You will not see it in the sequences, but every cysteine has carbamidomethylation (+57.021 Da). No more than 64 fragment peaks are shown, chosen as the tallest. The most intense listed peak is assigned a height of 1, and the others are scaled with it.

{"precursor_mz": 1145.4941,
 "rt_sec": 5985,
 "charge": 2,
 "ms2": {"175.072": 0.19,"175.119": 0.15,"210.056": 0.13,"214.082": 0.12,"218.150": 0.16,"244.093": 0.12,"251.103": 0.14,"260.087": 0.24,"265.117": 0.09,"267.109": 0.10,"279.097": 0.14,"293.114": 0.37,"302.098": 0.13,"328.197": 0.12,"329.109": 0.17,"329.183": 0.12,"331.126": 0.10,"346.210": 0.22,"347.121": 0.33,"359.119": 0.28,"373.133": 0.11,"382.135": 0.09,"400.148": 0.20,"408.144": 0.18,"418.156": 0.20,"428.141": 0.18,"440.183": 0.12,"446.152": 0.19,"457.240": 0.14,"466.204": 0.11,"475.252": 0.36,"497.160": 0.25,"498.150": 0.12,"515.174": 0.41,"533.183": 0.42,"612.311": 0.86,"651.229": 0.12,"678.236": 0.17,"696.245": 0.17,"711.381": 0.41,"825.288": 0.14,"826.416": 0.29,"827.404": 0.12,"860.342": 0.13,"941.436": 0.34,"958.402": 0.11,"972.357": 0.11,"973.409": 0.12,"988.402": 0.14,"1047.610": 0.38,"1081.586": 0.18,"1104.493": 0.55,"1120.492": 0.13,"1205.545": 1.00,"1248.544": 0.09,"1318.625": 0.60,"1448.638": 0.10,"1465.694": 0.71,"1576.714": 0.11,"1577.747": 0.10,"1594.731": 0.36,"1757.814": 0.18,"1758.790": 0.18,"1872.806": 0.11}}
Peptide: SSGDADYEFLTYDDVHEQAK [near certain, 99%]
PTMs: none; Calculated monoisotopic mass: 2288.9710 Da; Precursor mass error: +1.2 ppm; Bond coverage: 16 of 19; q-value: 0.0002; Protein's organism: Caenorhabditis elegans; Order not shown by the fragments: G3-D4, A19-K20
Ions assigned:
218.150  y2 +AK
346.210  y3 +Q
475.252  y4 +E
612.311  y5 +H
711.381  y6 +V
826.416  y7 +D
941.436  y8 +D
1104.493  y9 +Y
1205.545  y10 +T
1318.625  y11 +L
1465.694  y12 +F
1594.731  y13 +E
1757.814  y14 +Y
1872.806  y15 +D
175.072  b2 +SS
347.121  b4 +GD
418.156  b5 +A
533.183  b6 +D
696.245  b7 +Y
825.288  b8 +E
972.357  b9 +F
328.197  y3-H2O
329.183  y3-NH3
457.240  y4-H2O
1576.714  y13-H2O
214.082  b3-H2O
329.109  b4-H2O
400.148  b5-H2O
515.174  b6-H2O
678.236  b7-H2O
244.093  internal GDA
251.103  internal DY-CO
260.087  internal SGD
265.117  internal TY
267.109  internal HE
279.097  internal DY
293.114  internal YE
302.098  internal DAD
331.126  internal SGDA
359.119  internal GDAD
408.144  internal DYE
440.183  internal YEF
466.204  internal HEQA

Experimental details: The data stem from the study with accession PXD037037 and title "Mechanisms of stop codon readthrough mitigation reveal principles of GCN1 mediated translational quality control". Organisms in this study: Caenorhabditis elegans and Homo sapiens. The protein sample was treated with trypsin for digestion. Setup: Q Exactive HF, HCD.